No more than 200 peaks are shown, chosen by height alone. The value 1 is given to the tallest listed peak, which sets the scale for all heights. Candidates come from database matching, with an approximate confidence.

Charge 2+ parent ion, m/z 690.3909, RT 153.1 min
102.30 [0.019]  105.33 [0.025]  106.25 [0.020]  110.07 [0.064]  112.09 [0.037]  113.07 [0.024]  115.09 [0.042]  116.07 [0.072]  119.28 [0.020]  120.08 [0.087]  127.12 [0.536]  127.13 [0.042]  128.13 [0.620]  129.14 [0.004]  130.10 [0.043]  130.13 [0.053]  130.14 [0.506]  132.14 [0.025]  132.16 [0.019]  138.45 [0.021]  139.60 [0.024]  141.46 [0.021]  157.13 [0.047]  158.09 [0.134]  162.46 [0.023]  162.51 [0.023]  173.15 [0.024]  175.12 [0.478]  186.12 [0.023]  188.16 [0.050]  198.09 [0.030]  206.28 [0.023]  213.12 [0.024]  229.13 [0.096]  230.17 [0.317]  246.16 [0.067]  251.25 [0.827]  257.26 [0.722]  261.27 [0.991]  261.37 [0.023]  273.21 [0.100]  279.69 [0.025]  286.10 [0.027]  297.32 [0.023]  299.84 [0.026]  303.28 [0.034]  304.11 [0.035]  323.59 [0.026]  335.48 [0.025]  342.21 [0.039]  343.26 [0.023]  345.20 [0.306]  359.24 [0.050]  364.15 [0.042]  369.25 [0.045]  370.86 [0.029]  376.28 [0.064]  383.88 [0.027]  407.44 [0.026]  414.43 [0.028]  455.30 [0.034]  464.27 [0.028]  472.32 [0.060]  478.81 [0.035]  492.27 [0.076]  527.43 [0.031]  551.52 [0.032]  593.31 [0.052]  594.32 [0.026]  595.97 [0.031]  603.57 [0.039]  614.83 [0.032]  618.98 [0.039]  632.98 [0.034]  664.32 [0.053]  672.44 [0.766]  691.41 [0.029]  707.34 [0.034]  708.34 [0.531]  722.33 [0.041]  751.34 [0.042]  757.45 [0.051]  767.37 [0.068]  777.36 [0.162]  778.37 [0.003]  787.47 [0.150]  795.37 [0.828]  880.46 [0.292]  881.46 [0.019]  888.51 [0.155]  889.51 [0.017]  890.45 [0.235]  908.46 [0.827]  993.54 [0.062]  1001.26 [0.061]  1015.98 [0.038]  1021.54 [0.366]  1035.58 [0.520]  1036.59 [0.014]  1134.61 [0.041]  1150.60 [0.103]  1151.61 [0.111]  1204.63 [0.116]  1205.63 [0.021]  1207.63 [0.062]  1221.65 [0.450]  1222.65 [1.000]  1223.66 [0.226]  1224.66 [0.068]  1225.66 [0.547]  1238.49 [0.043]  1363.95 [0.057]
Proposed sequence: (tmt)-DFTDSLILAR
Reliability: 0.85
Competing matches: (tmt)-DFTDSLLLAR (prob. 0.15)
The I/L forms fit the peaks equally well.
Explained intensity: 54%; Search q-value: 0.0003; Observed mass: 1378.767 Da; Residues whose order the peaks leave open: none
Annotation, taking the likeliest candidate: 112.09 = R-NH3 immonium; 120.08 = F immonium; 127.12 = tag reporter; 127.13 = tag reporter; 128.13 = tag reporter; 129.14 = tag reporter; 130.13 = tag reporter; 130.14 = tag reporter; 158.09 = y1-NH3; 175.12 = y1; 229.13 = y2-NH3; 230.17 = intact tag; 246.16 = y2; 286.10 = internal TDS-H2O; 304.11 = internal TDS; 342.21 = y3-NH3; 345.20 = b1; 359.24 = y3; 364.15 = internal FTD; 455.30 = y4-NH3; 464.27 = a2; 472.32 = y4; 492.27 = b2; 593.31 = b3; 594.32 = b3 M+1; 672.44 = y6; 708.34 = b4; 767.37 = a5; 777.36 = b5-H2O; 778.37 = b5-H2O M+1; 787.47 = y7; 795.37 = b5; 880.46 = a6; 881.46 = a6 M+1; 888.51 = y8; 889.51 = y8 M+1; 890.45 = b6-H2O; 908.46 = b6; 1021.54 = b7; 1035.58 = y9; 1036.59 = y9 M+1

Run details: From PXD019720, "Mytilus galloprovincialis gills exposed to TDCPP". Species of origin: Mytilus galloprovincialis. Conditions of this sample: run type: fraction series; material: gills; mixed conditions: control, solvent control (acetone) and TDCPP 10 µg/L at 7 and 28 days; extract: high pH reversed-phase peptide fraction; fraction: fraction 5. The proteins had been digested by trypsin. Spectra from LTQ Orbitrap Elite.